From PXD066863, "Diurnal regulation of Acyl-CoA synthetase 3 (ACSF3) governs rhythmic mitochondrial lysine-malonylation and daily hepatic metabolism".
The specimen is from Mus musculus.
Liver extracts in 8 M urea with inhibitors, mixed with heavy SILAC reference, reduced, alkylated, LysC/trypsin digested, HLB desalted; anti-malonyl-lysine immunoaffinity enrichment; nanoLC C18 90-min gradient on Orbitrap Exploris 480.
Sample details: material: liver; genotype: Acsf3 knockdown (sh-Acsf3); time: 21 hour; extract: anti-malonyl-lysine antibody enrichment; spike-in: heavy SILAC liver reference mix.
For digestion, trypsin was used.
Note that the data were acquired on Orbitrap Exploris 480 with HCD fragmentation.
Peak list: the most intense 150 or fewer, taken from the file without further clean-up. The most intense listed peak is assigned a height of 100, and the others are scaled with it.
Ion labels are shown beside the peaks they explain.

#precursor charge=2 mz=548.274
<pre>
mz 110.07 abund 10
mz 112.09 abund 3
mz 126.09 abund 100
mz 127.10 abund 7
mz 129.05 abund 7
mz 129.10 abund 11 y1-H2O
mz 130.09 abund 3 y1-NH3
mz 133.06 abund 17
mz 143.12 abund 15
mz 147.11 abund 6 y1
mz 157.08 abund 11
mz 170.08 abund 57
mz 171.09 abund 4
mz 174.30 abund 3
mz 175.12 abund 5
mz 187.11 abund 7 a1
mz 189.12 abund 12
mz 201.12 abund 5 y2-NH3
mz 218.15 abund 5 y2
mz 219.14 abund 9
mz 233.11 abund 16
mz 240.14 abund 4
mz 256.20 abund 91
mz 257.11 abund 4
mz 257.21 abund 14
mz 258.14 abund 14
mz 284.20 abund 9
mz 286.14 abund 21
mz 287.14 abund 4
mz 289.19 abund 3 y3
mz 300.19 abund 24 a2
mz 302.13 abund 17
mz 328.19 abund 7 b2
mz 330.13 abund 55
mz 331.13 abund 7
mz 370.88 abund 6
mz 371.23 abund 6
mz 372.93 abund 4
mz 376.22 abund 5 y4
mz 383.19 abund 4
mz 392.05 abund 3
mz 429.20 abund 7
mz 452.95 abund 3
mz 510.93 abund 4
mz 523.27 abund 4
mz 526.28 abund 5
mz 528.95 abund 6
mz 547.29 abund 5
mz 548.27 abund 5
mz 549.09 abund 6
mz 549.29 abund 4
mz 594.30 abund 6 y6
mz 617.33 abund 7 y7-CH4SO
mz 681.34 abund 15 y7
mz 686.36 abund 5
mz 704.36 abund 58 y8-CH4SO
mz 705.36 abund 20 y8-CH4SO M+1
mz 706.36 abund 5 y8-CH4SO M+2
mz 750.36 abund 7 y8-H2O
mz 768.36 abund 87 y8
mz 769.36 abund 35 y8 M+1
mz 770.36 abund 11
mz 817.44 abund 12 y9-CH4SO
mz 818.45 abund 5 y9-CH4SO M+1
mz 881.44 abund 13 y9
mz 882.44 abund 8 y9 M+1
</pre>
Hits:
1. K[+86.0004]LSSAM[+15.9949]SAAK - 90%
Formula: C44H78N12O18S; Monoisotopic mass: 1094.5278 Da; Intensity explained: 37%; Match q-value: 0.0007; Protein match: Malate dehydrogenase, cytoplasmic (Mdh1, P14152); Position in protein: 239-248; Protein's organism: Mus musculus; Measured neutral mass: 1094.533 Da; Order taken from the database: A5-M6